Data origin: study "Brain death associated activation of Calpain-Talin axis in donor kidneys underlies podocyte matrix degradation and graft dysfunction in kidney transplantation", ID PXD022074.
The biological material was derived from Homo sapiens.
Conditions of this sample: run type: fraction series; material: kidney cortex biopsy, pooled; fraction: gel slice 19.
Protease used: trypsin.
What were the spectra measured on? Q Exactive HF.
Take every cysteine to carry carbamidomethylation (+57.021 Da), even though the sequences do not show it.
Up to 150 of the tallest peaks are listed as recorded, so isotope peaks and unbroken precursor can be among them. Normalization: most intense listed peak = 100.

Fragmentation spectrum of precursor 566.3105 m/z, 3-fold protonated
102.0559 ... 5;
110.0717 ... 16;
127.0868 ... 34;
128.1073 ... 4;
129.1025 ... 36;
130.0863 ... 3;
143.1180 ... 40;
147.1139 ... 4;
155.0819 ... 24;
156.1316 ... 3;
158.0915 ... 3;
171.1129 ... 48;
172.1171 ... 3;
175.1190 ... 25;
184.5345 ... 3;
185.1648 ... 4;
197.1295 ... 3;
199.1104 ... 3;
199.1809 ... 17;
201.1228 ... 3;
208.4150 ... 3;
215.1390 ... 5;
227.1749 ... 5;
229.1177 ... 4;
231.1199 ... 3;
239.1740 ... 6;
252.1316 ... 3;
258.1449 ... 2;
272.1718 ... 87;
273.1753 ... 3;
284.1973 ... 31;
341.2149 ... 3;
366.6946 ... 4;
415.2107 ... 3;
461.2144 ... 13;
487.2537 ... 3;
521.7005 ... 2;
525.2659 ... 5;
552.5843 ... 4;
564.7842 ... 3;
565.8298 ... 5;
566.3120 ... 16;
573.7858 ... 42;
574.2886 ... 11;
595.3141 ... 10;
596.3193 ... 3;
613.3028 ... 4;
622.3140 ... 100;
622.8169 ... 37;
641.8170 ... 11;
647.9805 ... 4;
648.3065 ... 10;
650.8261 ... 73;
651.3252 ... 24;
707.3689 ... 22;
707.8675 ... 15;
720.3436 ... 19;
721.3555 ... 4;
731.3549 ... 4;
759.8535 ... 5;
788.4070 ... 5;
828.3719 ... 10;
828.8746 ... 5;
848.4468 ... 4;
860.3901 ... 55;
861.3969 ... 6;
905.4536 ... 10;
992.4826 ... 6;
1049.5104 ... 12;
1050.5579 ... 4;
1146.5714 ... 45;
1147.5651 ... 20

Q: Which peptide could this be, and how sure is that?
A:
1. AVILGPPGSGKGTVCQR, very strong

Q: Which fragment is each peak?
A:
127.0868  int GP-CO
143.1180  a2
155.0819  int GP
158.0915  y1-NH3
171.1129  b2
172.1171  b2 13C
175.1190  y1
199.1809  int IL-CO
201.1228  int TV
227.1749  int IL
258.1449  int GTV
284.1973  b3
525.2659  y10++
566.3120  parent+++
573.7858  y11++
574.2886  y11++ 13C
613.3028  y12-H2O++
622.3140  y12++
622.8169  y12++ 13C
641.8170  y13-H2O++
650.8261  y13++
651.3252  y13++ 13C
707.3689  y14++
707.8675  y14++ 13C
720.3436  y6
848.4468  y7
905.4536  y8
992.4826  y9
1049.5104  y10
1146.5714  y11
1147.5651  y11 13C

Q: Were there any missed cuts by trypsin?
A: The number of missed sites is 1: after K11.

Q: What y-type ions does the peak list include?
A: y1, y6, y7, y8, y9, y10, y11, y12, y13 and y14.

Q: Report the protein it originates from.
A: Adenylate kinase 4, mitochondrial (AK4, P27144), residues 8 to 24.